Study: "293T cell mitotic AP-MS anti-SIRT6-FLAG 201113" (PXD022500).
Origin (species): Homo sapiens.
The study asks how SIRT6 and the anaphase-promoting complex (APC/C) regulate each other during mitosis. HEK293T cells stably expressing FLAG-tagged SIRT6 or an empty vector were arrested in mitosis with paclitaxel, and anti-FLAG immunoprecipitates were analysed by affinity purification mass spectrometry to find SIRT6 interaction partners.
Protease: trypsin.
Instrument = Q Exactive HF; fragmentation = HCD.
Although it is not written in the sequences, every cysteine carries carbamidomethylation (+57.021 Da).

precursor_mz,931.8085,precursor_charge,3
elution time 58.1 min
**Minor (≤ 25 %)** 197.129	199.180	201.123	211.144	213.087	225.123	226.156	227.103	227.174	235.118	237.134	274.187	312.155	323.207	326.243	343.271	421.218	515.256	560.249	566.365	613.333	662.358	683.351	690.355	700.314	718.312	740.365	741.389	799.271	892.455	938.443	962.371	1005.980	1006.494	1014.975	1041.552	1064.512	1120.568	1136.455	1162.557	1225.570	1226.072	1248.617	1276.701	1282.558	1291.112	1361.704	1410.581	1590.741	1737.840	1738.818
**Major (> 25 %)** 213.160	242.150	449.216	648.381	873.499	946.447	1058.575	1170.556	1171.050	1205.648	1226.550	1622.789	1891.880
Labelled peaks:
274.187	y2
648.381	y6
873.499	y8
1058.575	y10
1205.648	y11
1276.701	y12
1622.789	y14
1737.840	y15
1891.880	y17
946.447	y17(2+)
1014.975	y18(2+)
1064.512	y19(2+)
1170.556	y21(2+)
1291.112	y23(2+)
213.160	b2
326.243	b3
1041.552	y10-NH3
1225.570	y22-H2O(2+)
1226.072	y22-NH3(2+)
199.180	internal-IL-CO
213.087	internal-PD
227.174	internal-IL
235.118	internal-HP
237.134	internal-VH
242.150	internal-LQ
312.155	internal-PDV
449.216	internal-PDVH
1171.050	y21(2+)+i
Rank 1: VILQPDVHPGN(+0.98)CWAFQGPQGFAVVR, probability 95%
Monoisotopic mass: 2792.3857 Da; Precursor error: +6.4 ppm; Share of listed intensity explained: 67%; Backbone bonds with an ion: 14 of 24; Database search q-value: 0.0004; Protein: SUN domain-containing protein 2 (SUN2, Q9UH99); Position in protein: 590-614; Species: Homo sapiens; Precursor neutral mass: 2792.404 Da; Residues the ladder does not order: V1-I2, P5-D6, P9-G10, C12-W13, Q16-G17, P18-Q19, G20-V23, V24-R25